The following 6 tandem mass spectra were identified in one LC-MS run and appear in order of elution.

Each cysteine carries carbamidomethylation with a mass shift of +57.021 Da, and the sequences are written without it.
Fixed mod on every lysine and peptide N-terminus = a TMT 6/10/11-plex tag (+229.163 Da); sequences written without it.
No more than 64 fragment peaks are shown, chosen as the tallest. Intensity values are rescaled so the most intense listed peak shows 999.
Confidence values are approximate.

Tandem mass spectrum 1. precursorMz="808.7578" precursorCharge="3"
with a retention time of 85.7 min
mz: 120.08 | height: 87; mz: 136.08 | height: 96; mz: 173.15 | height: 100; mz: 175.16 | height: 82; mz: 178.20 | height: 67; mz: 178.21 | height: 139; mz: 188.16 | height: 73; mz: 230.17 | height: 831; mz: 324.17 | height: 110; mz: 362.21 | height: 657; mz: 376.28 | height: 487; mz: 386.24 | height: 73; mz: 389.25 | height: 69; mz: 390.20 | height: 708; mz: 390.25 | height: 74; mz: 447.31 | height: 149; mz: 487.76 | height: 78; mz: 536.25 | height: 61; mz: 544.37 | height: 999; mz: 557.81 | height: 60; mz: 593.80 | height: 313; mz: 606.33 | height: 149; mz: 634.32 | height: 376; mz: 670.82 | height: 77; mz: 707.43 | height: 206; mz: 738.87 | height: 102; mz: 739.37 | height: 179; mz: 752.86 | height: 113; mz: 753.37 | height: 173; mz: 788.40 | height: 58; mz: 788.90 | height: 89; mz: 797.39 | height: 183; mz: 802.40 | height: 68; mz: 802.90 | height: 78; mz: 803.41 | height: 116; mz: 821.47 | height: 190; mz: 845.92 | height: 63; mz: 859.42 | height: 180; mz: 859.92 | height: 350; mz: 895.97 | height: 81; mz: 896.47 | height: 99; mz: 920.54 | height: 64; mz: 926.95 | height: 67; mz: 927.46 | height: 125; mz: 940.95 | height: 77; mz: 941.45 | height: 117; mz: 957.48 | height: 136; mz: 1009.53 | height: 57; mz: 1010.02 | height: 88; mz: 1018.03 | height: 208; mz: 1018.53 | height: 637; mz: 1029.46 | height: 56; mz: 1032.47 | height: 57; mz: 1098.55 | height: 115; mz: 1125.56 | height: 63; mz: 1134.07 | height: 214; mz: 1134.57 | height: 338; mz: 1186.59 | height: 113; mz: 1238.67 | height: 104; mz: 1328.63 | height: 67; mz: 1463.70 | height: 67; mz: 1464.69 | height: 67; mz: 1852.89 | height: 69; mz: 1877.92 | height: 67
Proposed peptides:
- CPFPSRPDNGFVNYPAK (prob. 99%)
Bonds covered: 10 of 16 | Protein match: Beta-2-glycoprotein 1 (APOH, A0ABI7X0V5) | Protein positions: 205-221 | Organism: Felis catus
Ion assignments:
| m/z | ion |
|---|---|
| 120.08 | imm F |
| 136.08 | imm Y |
| 230.17 | tag ion |
| 362.21 | a1 |
| 376.28 | y1 |
| 390.20 | b1 |
| 447.31 | y2 |
| 487.76 | b6^2+ |
| 544.37 | y3 |
| 593.80 | b8^2+ |
| 606.33 | a3 |
| 634.32 | b3 |
| 670.82 | b10-NH3^2+ |
| 707.43 | y4 |
| 752.86 | b11^2+ |
| 753.37 | b11^2+ isotope |
| 802.40 | b12^2+ |
| 802.90 | b12^2+ isotope |
| 821.47 | y5 |
| 859.42 | b13^2+ |
| 859.92 | b13^2+ isotope |
| 895.97 | y14^2+ |
| 896.47 | y14^2+ isotope |
| 920.54 | y6 |
| 940.95 | b14^2+ |
| 941.45 | b14^2+ isotope |
| 957.48 | b6-NH3 |
| 1009.53 | y16-NH3^2+ |
| 1010.02 | y16-NH3^2+ isotope |
| 1018.03 | y16^2+ |
| 1186.59 | b8 |
| 1238.67 | y9 |

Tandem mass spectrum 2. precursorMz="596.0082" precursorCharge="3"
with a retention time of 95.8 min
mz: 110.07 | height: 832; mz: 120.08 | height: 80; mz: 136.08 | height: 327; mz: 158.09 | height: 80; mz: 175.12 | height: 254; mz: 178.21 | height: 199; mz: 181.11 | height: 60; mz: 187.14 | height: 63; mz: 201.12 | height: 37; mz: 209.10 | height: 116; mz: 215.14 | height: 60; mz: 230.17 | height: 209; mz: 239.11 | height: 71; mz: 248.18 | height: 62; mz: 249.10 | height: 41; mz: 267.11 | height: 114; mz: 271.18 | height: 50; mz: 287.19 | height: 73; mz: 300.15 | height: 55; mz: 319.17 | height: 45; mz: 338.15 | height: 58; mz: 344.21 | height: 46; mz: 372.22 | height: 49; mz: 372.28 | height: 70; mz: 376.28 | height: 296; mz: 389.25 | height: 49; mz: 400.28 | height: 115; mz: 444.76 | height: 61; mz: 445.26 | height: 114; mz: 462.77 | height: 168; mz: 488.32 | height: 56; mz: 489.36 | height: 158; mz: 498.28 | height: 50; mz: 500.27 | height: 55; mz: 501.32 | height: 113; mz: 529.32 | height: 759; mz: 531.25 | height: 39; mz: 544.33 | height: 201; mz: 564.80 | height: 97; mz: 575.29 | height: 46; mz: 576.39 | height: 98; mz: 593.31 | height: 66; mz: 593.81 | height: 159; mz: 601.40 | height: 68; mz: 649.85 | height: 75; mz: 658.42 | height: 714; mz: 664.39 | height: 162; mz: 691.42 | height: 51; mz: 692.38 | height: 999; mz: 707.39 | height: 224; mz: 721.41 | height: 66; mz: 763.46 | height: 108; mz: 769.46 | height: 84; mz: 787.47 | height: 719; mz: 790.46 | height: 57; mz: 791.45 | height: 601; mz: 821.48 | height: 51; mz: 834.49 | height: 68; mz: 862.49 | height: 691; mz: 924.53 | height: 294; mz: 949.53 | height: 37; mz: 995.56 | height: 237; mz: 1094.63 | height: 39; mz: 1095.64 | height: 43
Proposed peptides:
- GLEYVAHEGLVTLR (prob. 99%)
Bonds covered: 12 of 13 | Protein match: Lipopolysaccharide-binding protein (LBP, A0ABI8A2Q5) | Protein positions: 38-51 | Organism: Felis catus
Ion assignments:
| m/z | ion |
|---|---|
| 110.07 | imm H |
| 136.08 | imm Y |
| 158.09 | y1-NH3 |
| 175.12 | y1 |
| 181.11 | int AH-CO |
| 187.14 | int TL-CO |
| 201.12 | int VT |
| 209.10 | int AH |
| 215.14 | int TL |
| 230.17 | tag ion |
| 239.11 | int HE-CO |
| 249.10 | int HE-H2O |
| 267.11 | int HE |
| 271.18 | y2-NH3 |
| 287.19 | b1 |
| 300.15 | int EGL |
| 338.15 | int AHE |
| 372.22 | y3-NH3 |
| 372.28 | a2 |
| 389.25 | y3 |
| 400.28 | b2 |
| 462.77 | y8^2+ |
| 488.32 | y4 |
| 498.28 | y9^2+ |
| 500.27 | b7^2+ |
| 501.32 | a3 |
| 529.32 | b3 |
| 564.80 | b8^2+ |
| 593.31 | b9^2+ |
| 601.40 | y5 |
| 649.85 | b10^2+ |
| 658.42 | y6 |
| 664.39 | a4 |
| 692.38 | b4 |
| 763.46 | a5 |
| 769.46 | y7-H2O |
| 787.47 | y7 |
| 791.45 | b5 |
| 834.49 | a6 |
| 862.49 | b6 |
| 924.53 | y8 |
| 995.56 | y9 |
| 1094.63 | y10 |

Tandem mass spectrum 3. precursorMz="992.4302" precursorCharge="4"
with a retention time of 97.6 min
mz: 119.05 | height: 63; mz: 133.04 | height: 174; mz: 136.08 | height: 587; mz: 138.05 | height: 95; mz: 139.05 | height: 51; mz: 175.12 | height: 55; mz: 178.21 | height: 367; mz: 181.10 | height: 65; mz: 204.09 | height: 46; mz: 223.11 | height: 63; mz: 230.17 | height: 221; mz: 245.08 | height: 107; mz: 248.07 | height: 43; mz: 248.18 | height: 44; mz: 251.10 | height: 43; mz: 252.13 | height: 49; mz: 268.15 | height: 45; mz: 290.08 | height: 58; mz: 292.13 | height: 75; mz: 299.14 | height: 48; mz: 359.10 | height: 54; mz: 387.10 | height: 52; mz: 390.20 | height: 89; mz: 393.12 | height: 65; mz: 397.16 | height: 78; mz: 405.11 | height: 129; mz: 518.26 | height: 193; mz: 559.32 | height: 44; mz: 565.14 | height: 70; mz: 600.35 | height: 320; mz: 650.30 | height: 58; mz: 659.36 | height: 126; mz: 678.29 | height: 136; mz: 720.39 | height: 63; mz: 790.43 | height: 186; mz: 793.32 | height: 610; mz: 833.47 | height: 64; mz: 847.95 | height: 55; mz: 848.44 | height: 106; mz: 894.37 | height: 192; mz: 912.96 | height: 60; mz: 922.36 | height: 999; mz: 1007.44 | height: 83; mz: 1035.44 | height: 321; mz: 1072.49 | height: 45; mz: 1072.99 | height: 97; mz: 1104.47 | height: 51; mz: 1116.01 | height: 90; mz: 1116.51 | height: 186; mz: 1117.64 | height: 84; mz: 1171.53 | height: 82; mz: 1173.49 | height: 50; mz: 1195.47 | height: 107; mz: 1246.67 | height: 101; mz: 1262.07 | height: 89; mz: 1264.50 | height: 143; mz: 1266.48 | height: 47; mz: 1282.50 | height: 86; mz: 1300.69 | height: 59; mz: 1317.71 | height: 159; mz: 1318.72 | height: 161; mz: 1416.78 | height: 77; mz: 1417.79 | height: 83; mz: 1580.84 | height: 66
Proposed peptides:
- CQCDELCSYYQSCCEDYVAECKPQVTR (prob. 99%)
Bonds covered: 18 of 26 | Protein match: SMB domain-containing protein (VTN, A0ABI8A335) | Protein positions: 38-64 | Organism: Felis catus
Ion assignments:
| m/z | ion |
|---|---|
| 133.04 | imm C(cam) |
| 136.08 | imm Y |
| 175.12 | y1 |
| 223.11 | int SY-CO |
| 230.17 | tag ion |
| 245.08 | int DE |
| 248.07 | int CS |
| 251.10 | int SY |
| 290.08 | int CE |
| 292.13 | int YQ |
| 387.10 | int CDE-H2O |
| 390.20 | b1 |
| 405.11 | int CDE |
| 518.26 | b2 |
| 559.32 | y7^2+ |
| 565.14 | int CCED |
| 600.35 | y5 |
| 650.30 | a3 |
| 659.36 | y9^2+ |
| 678.29 | b3 |
| 790.43 | y11^2+ |
| 793.32 | b4 |
| 847.95 | y12^2+ |
| 848.44 | y12^2+ isotope |
| 894.37 | a5 |
| 922.36 | b5 |
| 1007.44 | a6 |
| 1035.44 | b6 |
| 1072.49 | y15^2+ |
| 1072.99 | y15^2+ isotope |
| 1116.01 | y16^2+ |
| 1116.51 | y16^2+ isotope |
| 1117.64 | y7 |
| 1171.53 | y17-NH3^2+ |
| 1195.47 | b7 |
| 1246.67 | y8 |
| 1264.50 | b8-H2O |
| 1282.50 | b8 |
| 1300.69 | y9-NH3 |
| 1317.71 | y9 |
| 1318.72 | y9 isotope |
| 1416.78 | y10 |
| 1417.79 | y10 isotope |

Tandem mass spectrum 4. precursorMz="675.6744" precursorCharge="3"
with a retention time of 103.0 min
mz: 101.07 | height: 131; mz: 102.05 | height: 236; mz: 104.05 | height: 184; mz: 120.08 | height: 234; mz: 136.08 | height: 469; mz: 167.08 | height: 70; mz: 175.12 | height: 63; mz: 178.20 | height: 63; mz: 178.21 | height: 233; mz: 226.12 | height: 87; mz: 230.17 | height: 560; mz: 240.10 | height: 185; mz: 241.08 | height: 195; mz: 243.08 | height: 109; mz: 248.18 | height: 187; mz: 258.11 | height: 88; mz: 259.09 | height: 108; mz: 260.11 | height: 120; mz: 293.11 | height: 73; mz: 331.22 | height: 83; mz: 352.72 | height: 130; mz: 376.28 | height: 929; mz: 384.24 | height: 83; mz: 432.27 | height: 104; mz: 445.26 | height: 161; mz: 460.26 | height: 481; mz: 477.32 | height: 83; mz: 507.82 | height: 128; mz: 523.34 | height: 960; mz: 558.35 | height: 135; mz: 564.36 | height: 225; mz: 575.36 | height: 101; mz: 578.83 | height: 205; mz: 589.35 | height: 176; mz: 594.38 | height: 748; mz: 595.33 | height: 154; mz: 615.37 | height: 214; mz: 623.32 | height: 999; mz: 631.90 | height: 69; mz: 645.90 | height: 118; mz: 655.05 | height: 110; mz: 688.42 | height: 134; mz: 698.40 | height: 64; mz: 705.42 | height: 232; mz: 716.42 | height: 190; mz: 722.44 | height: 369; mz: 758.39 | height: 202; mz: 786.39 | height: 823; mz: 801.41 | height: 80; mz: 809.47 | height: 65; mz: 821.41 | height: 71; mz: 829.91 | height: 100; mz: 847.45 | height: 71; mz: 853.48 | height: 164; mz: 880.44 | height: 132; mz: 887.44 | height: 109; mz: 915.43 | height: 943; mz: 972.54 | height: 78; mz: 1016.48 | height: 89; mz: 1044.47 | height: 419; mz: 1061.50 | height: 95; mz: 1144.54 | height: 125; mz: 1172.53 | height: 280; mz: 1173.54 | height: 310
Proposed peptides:
- TEYYEEQMQAFK (prob. 99%)
Bonds covered: 11 of 11 | Protein match: Complement component C9 (C9, A0ABI8A5A3) | Protein positions: 214-225 | Organism: Felis catus
Ion assignments:
| m/z | ion |
|---|---|
| 101.07 | imm Q |
| 102.05 | imm E |
| 104.05 | imm M |
| 120.08 | imm F |
| 136.08 | imm Y |
| 230.17 | tag ion |
| 240.10 | int EQ-H2O |
| 241.08 | int EE-H2O |
| 258.11 | int EQ |
| 259.09 | int EE |
| 260.11 | int QM |
| 293.11 | int EY |
| 331.22 | b1 |
| 376.28 | y1 |
| 432.27 | a2 |
| 460.26 | b2 |
| 523.34 | y2 |
| 594.38 | y3 |
| 595.33 | a3 |
| 623.32 | b3 |
| 705.42 | y4-NH3 |
| 722.44 | y4 |
| 758.39 | a4 |
| 786.39 | b4 |
| 853.48 | y5 |
| 887.44 | a5 |
| 915.43 | b5 |
| 1016.48 | a6 |
| 1044.47 | b6 |
| 1144.54 | a7 |
| 1172.53 | b7 |
| 1173.54 | b7 isotope |

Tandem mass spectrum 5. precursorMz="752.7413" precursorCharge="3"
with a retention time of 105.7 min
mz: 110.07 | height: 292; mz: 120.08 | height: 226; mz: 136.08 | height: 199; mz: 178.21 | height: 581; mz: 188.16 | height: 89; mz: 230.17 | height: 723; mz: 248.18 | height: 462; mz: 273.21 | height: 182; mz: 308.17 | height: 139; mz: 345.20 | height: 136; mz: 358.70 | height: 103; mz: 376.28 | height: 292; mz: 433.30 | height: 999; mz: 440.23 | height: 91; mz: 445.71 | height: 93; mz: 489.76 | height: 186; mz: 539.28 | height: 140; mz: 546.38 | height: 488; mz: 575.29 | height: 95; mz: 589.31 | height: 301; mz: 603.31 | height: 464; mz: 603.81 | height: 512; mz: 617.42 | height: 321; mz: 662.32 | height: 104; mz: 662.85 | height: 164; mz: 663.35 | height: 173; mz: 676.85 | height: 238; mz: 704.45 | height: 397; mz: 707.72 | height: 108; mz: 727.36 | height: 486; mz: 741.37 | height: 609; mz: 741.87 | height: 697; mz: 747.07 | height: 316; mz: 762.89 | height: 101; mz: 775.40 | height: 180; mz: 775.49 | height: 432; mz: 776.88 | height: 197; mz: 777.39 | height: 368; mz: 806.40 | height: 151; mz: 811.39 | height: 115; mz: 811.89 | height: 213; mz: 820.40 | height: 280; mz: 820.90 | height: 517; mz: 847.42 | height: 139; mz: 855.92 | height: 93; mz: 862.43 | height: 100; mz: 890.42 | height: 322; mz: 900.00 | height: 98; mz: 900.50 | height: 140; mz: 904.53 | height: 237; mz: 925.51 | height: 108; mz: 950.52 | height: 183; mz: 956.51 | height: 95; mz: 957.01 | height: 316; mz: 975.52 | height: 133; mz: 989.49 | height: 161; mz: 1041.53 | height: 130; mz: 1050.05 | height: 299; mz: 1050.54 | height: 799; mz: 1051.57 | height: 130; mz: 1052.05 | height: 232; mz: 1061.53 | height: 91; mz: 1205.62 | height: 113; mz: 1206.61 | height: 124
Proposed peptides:
- DGGREYVAQFEASALGK (prob. 99%)
Bonds covered: 11 of 16 | Protein match: Apolipoprotein A-I (APOA1, A0ABI7YH13) | Protein positions: 97-113 | Organism: Felis catus
Ion assignments:
| m/z | ion |
|---|---|
| 120.08 | imm F |
| 136.08 | imm Y |
| 230.17 | tag ion |
| 308.17 | b4^2+ |
| 345.20 | b1 |
| 376.28 | y1 |
| 433.30 | y2 |
| 445.71 | b6-NH3^2+ |
| 539.28 | b8^2+ |
| 546.38 | y3 |
| 603.31 | b9^2+ |
| 603.81 | b9^2+ isotope |
| 617.42 | y4 |
| 676.85 | b10^2+ |
| 704.45 | y5 |
| 727.36 | b5-NH3 |
| 741.37 | b11^2+ |
| 741.87 | b11^2+ isotope |
| 747.07 | precursor-NH3^3+ |
| 775.49 | y6 |
| 776.88 | b12^2+ |
| 777.39 | b12^2+ isotope |
| 811.39 | b13-H2O^2+ |
| 811.89 | b13-NH3^2+ |
| 820.40 | b13^2+ |
| 820.90 | b13^2+ isotope |
| 855.92 | b14^2+ |
| 890.42 | b6-NH3 |
| 904.53 | y7 |
| 956.51 | y16^2+ |
| 989.49 | b7-NH3 |
| 1205.62 | b9 |
| 1206.61 | b9 isotope |

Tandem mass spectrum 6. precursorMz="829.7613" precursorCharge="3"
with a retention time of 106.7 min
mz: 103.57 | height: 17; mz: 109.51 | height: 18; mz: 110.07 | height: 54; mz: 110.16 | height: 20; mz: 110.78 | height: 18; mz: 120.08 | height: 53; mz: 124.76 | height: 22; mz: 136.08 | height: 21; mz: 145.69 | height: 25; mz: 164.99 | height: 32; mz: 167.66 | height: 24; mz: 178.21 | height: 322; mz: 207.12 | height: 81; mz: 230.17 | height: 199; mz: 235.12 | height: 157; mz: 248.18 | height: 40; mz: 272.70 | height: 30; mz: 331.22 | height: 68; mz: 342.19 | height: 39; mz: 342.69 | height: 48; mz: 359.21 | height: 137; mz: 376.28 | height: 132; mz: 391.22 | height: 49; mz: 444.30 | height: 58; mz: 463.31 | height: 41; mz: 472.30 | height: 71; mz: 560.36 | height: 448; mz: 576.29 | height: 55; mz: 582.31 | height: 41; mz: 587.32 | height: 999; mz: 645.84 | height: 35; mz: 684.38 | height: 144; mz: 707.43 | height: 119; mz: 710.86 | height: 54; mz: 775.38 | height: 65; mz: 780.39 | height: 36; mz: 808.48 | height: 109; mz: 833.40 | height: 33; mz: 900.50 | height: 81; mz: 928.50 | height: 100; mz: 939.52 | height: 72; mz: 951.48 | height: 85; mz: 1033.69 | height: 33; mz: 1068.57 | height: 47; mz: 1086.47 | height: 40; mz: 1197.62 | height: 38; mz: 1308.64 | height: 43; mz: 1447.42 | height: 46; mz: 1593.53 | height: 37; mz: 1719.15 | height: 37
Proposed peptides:
- EIDPPFPHQEEMTFPSK (prob. 99%)
Bonds covered: 13 of 16 | Protein match: Extracellular matrix protein 1 (ECM1, A0ABI7ZTE5) | Protein positions: 99-115 | Organism: Felis catus
Ion assignments:
| m/z | ion |
|---|---|
| 110.07 | imm H |
| 120.08 | imm F |
| 207.12 | int PH-CO |
| 230.17 | tag ion |
| 235.12 | int PH |
| 331.22 | a1 |
| 359.21 | b1 |
| 376.28 | y1 |
| 444.30 | a2 |
| 463.31 | y2 |
| 472.30 | b2 |
| 560.36 | y3 |
| 576.29 | int PPFPH |
| 587.32 | b3 |
| 645.84 | b9^2+ |
| 684.38 | b4 |
| 707.43 | y4 |
| 780.39 | y11^2+ |
| 808.48 | y5 |
| 900.50 | a6 |
| 928.50 | b6 |
| 939.52 | y6 |
| 1068.57 | y7 |
| 1308.64 | y9-NH3 |

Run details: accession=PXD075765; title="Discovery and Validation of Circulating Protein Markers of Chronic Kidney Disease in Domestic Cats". The material is from Felis catus. The study sought serum protein biomarkers for early detection of chronic kidney disease in domestic cats. Serum from cats with chronic kidney disease and healthy control cats was profiled by shotgun proteomics in two independent cohorts. Digestion enzyme: trypsin. Note that the instrument was Orbitrap Fusion Lumos.